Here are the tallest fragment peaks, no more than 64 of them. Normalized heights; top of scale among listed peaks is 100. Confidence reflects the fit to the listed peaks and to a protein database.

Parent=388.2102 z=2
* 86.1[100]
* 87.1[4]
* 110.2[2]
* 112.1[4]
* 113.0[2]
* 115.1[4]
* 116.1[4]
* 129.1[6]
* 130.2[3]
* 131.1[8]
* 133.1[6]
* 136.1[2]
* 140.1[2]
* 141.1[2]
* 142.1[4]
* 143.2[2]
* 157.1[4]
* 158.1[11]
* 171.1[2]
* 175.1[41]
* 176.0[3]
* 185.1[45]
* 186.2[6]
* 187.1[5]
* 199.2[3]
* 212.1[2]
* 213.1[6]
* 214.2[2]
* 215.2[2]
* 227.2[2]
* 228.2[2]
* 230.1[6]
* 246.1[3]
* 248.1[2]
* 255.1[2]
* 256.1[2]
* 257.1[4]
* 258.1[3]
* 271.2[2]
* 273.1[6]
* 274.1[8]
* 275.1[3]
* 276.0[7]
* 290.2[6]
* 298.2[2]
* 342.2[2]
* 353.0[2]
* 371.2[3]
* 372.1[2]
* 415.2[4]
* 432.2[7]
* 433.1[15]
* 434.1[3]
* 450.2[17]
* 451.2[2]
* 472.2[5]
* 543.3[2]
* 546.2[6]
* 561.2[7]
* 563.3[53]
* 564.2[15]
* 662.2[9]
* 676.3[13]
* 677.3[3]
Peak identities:
* 175.1 = y1+ +R
* 246.1 = y2+ +A
* 563.3 = y5+ +EMG
* 662.2 = y6+ +V
* 213.1 = b2+ +LV
* 342.2 = b3+ +E
* 157.1 = y1-H2O+
* 158.1 = y1-NH3+
* 228.2 = y2-H2O+
* 546.2 = y5-NH3+
* 185.1 = a2+
* 564.2 = y5+ iso1
Best match: LVEMGAR
Certainty: 0.95
Modifications: none
Chemical formula: C32H58N10O10S
Explained intensity: 38%
Protein match: Fatty acid oxidation complex subunit alpha (fadJ, Q8XCP2)
Position in protein: 695-701
Species: Escherichia coli
Measured neutral mass: 774.406 Da
Order not fixed by the main ion series: M4-G5

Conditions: The biological source of the sample is Escherichia coli. Cell pellets were lysed in 8 M urea by sonication, then reduced (TCEP), alkylated (iodoacetamide) and digested with trypsin. Peptides were desalted on C18 and analysed by nanoLC (M-Class, C18) on an Orbitrap Fusion Lumos. Conditions of this sample: material: cells. enzyme=trypsin. The data come from Orbitrap Fusion Lumos. Fragments were measured at unit resolution, so match them within 0.5 m/z.